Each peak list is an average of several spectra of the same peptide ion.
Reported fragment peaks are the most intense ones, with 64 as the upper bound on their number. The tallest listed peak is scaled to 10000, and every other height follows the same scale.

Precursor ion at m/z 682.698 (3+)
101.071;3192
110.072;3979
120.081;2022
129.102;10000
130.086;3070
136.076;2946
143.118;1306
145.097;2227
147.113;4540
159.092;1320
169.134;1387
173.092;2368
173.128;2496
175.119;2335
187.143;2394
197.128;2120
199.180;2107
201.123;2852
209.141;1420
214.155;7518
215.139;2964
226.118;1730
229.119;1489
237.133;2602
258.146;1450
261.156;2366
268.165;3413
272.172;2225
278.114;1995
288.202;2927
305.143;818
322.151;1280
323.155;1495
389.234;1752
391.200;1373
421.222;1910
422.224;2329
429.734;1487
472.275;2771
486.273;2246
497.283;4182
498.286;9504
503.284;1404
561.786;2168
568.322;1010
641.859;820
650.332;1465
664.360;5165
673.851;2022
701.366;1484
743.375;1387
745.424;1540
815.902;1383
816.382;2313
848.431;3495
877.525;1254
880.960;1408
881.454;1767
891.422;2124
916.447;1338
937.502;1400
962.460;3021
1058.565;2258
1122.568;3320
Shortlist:
1. ATLLQHHGLIAC[+57.0215]EVNLEK, confident, 99%
Modifications: carbamidomethylation on C12
Chemical formula: C89H148N26O27S
Calculated mass: 2045.0728 Da
Explained intensity: 34%
Source protein: L-fuculose phosphate aldolase (fucA, P0AB87)
Protein positions: 149-166
Order taken from the database: A1-T2, L4-G8, C12-V14, L16-E17
Fragment matches: 101.071 (immonium Q); 110.072 (immonium H); 129.102 (y1-H2O+); 130.086 (y1-NH3+); 145.097 (a2+); 147.113 (y1+); 173.092 (b2+); 258.146 (y2-H2O+); 268.165 (b3-H2O+); 389.234 (y3+); 421.222 (b8-NH3++); 429.734 (b8++); 486.273 (b9++); 503.284 (y4+); 815.902 (y14-NH3++); 880.960 (y15++); 881.454 (y15++ isotope); 891.422 (y7+); 937.502 (y16++); 962.460 (y8+)

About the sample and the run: The specimen is from Escherichia coli. Fragmentation by HCD.